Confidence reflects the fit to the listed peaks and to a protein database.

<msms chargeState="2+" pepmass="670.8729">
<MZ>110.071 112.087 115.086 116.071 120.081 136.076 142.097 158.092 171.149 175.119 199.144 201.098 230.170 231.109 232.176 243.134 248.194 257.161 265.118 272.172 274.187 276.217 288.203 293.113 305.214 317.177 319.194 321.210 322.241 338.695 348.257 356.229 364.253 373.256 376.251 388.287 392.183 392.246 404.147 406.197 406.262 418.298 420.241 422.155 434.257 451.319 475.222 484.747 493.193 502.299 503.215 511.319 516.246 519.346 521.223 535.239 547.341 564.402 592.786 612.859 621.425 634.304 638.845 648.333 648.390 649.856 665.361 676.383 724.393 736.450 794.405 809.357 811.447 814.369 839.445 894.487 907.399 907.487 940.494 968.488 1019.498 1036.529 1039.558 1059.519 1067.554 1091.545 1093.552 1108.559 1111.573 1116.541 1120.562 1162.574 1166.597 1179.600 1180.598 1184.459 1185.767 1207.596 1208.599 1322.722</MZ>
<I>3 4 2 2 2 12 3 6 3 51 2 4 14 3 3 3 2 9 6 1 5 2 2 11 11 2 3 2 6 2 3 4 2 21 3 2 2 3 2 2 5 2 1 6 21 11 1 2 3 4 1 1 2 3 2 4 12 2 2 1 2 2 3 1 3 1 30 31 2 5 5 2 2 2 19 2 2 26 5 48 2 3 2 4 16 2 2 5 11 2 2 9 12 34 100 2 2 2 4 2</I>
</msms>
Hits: {"[TMTpro]-EIEYEVVR": 0.99}
Molecular formula: C54[13C]7H98N12[15N]2O19
Monoisotopic mass: 1339.7308 Da
Mass error: +0.3 ppm
Share of listed intensity explained: 55%
Backbone bonds with an ion: 7 of 7
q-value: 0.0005
Precursor neutral mass: 1339.731 Da
Residues whose order the peaks leave open: none
Labelled peaks:
175.12,y(1)
968.49,b(5)
676.38,b(3)
665.36,y(5)
907.49,y(7)
373.26,y(3)
434.26,b(1)
839.45,b(4)
1067.55,b(6)
136.08,Y immonium
547.34,b(2)
293.11,int EY
305.21,cleaved tag
257.16,y(2)-NH3
158.09,y(1)-NH3
422.16,int EYE
265.12,int EY-CO
794.41,y(6)
274.19,y(2)
406.26,a(1)
940.49,a(5)
112.09,R-NH3 immonium
356.23,y(3)-NH3
535.24,int IEYE
502.30,y(4)
648.39,a(3)
171.15,int VV-CO
243.13,int IE
519.35,a(2)
199.14,int VV
521.22,int EYEV
392.18,int YEV
406.20,int IEY
811.45,a(4)
404.15,int EYE-H2O
1039.56,a(6)
648.33,y(5)-NH3

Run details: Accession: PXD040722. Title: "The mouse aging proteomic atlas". Sample source (organism): Mus musculus. Conditions of this sample: strain: C57BL/6J; genotype: wild type; mixed in run: ages 6, 15, 24 and 30 months. Enzyme used for proteolysis: trypsin. The mass spectrometer used for acquisition was Orbitrap Fusion Lumos.